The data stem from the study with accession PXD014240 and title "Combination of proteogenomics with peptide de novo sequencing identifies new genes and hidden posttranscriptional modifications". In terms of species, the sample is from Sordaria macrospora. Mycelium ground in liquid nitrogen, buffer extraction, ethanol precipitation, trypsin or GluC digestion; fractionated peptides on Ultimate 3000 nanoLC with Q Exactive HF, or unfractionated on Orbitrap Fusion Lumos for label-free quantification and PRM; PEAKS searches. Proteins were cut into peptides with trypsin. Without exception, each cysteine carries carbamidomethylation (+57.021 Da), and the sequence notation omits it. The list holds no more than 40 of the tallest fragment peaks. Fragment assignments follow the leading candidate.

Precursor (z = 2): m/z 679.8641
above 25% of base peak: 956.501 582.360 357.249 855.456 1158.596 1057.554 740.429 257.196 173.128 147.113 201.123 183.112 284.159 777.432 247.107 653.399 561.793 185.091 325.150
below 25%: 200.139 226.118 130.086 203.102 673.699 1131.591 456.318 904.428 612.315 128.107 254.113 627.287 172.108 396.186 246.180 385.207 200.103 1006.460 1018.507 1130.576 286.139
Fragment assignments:
- 147.113: y1 +K
- 357.249: y3 +PL
- 582.360: y5 +PQ
- 653.399: y6 +A
- 740.429: y7 +S
- 855.456: y8 +D
- 956.501: y9 +T
- 1057.554: y10 +T
- 1158.596: y11 +T
- 201.123: b2 +VT
- 130.086: y1-NH3
- 183.112: b2-H2O
- 284.159: b3-H2O
- 385.207: b4-H2O
- 173.128: a2
- 185.091: int(TT-H2O)
- 203.102: int(TT)
- 226.118: int(PQ)
Likeliest peptide: VTTTTDSAPQPLK
Probability correct: 99%
Other candidates: n/a
Modified residues: none
Monoisotopic mass: 1357.7089 Da
Error: +3.5 ppm
Explained intensity: 66%
Backbone bonds with an ion: 9 of 12
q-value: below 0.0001
Protein: MADS-box MEF2 type transcription factor MIG1 (SMACR_05802, A0A8S8ZHS5)
Position in protein: 480-492